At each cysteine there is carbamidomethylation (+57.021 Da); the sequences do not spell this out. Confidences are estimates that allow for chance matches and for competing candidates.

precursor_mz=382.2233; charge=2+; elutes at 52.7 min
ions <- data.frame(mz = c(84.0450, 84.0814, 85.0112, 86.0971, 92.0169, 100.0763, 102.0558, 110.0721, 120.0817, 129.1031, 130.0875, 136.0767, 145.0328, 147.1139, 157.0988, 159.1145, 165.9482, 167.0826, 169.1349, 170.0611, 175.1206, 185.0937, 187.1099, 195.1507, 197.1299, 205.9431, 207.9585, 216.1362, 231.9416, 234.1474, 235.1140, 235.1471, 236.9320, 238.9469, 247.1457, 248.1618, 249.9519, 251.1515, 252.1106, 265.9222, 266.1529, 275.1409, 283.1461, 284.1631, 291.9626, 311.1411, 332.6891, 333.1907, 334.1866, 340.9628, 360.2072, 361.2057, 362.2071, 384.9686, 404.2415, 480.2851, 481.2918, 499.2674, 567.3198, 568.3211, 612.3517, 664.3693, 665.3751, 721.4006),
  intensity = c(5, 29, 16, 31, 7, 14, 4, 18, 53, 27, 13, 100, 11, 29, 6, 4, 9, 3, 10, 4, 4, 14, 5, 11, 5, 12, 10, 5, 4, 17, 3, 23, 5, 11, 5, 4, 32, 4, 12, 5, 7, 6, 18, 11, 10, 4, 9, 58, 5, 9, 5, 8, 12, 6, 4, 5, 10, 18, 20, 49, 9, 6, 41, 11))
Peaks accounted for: imm(K-NH3) (84.0814), imm(F) (120.0817), y1-H2O (129.1031), y1-NH3 (130.0875), y1 (147.1139), a2 (169.1349), b2 (197.1299), y2-H2O (216.1362), y2 (234.1474), b3-H2O (266.1529), b3 (284.1631), y6^2 (332.6891), y4 (480.2851), y5 (567.3198), y6 (664.3693)
Candidate sequences: {"VPSVFSK": 0.98}
Modified residues: none
Molecular formula: C36H58N8O10
Calculated monoisotopic mass: 762.4276 Da
Precursor error: +5.8 ppm
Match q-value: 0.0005
Source protein: Small ribosomal subunit protein uS4 (RpS9, Q5UAN5)
Residues: 6-12
Protein's organism: Bombyx mori
Observed mass: 762.432 Da
Order taken from the database: V4-F5

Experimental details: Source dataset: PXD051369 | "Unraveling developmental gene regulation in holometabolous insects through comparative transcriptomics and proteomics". This sample is of Bombyx mori origin. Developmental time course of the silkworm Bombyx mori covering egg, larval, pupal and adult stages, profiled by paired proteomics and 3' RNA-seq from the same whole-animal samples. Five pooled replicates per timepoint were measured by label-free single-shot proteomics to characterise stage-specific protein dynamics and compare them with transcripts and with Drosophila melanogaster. Sample details: material: whole animal; time: egg, freshly laid (white); stage: egg. The digestion used trypsin. MS instrument: Orbitrap Exploris 480 | fragmentation: HCD.